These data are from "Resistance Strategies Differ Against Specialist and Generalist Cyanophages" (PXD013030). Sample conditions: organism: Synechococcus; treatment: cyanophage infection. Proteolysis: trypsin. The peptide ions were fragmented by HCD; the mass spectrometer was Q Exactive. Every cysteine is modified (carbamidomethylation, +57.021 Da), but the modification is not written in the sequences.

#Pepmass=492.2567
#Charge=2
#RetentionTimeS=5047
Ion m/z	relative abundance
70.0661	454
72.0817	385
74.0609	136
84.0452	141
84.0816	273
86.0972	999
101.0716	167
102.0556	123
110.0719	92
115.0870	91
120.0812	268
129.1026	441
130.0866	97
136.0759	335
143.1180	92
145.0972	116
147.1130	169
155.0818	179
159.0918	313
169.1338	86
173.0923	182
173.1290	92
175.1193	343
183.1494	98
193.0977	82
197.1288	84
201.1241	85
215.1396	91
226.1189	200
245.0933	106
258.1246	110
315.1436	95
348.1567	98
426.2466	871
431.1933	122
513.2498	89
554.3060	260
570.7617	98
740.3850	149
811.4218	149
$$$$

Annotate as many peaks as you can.
mz,ion
70.07,imm. P
74.06,imm. T
84.05,imm. Q-NH3
101.07,imm. Q
145.10,a2+
155.08,b2-H2O+
159.09,imm. W
173.09,b2+
175.12,y1+
226.12,b3-H2O+
426.25,y4+
554.31,y5+
740.39,y6+
811.42,y7+

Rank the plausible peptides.
ATAWQPPGR
Estimated confidence: firm, 99%

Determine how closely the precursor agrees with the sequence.
The error is +0.4 ppm relative to the theoretical m/z of 492.2565.

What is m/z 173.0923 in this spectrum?
The peak at m/z 173.0923 belongs to b2+, i.e. the first 2 residues (AT), charge 1+.

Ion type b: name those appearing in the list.
b2.

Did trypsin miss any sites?
Missed sites: 0.